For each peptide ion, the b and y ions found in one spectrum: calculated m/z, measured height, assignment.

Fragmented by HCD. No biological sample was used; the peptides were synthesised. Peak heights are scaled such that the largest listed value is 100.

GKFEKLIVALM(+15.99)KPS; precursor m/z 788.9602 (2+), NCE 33
106.050,4 y1
186.124,33 b2
203.103,100 y2
331.198,33 y3
333.192,17 b3
462.235,25 b4
478.233,15 y4
493.805,5 b9++
550.347,5 b10++
590.330,20 b5
591.317,11 y5
662.354,13 y6
696.402,6 y12++
703.414,27 b6
761.423,17 y7
816.498,30 b7
874.507,15 y8
915.566,29 b8
986.603,34 b9
987.591,16 y9
1099.687,34 b10
1246.723,8 b11

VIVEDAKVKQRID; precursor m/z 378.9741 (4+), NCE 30
134.045,3 y1
213.160,16 b2
319.866,9 y8+++
330.195,2 y5++
379.730,5 y6++
403.230,6 y3
434.245,4 y11+++
443.777,14 y7++
479.296,40 y8++
531.289,17 y4
536.809,46 y9++
601.330,100 y10++
650.865,40 y11++
659.383,32 y5
758.452,26 y6
886.547,3 y7
957.584,1 y8

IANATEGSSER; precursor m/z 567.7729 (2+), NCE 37
175.119,21 y1
185.128,41 b2
299.171,29 b3
304.162,3 y2
370.208,6 b4
391.194,6 y3
478.226,7 y4
535.247,74 y5
664.290,63 y6
765.337,100 y7
836.374,49 y8
950.417,74 y9
1021.454,46 y10

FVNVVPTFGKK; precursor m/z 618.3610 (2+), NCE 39
147.113,4 y1
247.144,29 b2
275.208,5 y2
332.229,11 y3
339.203,1 y6++
361.187,42 b3
460.255,6 b4
479.298,18 y4
580.345,8 y5
677.398,100 y6
776.466,34 y7
875.535,8 y8
989.578,24 y9
1088.646,1 y10

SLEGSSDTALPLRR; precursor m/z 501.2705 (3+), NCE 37
175.119,35 y1
201.123,33 b2
271.182,9 y4++
327.724,5 y5++
363.243,6 y6++
387.187,2 b4
413.767,68 y7++
471.280,7 y8++
514.796,10 y9++
541.357,19 y4
558.312,10 y10++
586.823,78 y11++
651.344,100 y12++
654.441,4 y5
725.478,2 y6
826.526,2 y7
941.553,1 y8
1028.585,1 y9

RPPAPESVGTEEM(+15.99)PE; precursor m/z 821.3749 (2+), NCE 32
245.113,100 y2
254.161,3 b2
392.149,6 y3
422.251,8 b4
561.283,2 b11++
625.804,6 b12++
648.346,4 b6
699.322,5 b13++
735.378,4 b7
834.447,10 b8
891.468,6 b9
992.516,5 b10
1121.559,10 b11
1250.601,20 b12
1397.637,34 b13

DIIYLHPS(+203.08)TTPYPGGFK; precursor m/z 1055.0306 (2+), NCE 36
147.113,5 y1
229.118,26 b2
294.181,6 y2
342.202,54 b3
351.203,5 y3
408.224,6 y4
505.266,100 b4
618.350,10 b5
629.304,2 y10++
668.340,5 y6
755.409,16 b6
765.393,29 y7
866.441,5 y8
967.488,4 y9
1354.652,1 y11

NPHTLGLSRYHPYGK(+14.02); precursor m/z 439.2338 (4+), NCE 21
212.103,8 b2
218.150,4 y2
239.637,100 y4++
349.162,1 b3
378.873,1 y9+++
381.213,9 y3
397.880,2 y10+++
410.719,61 b8++
426.223,8 b11+++
435.575,3 y11+++
469.258,18 y12+++
478.266,15 y4
511.264,5 y8++
514.944,65 y13+++
547.295,14 y14+++
567.806,2 y9++
570.301,3 b10++
596.317,14 y10++
638.831,27 b11++
652.859,3 y11++
703.383,2 y12++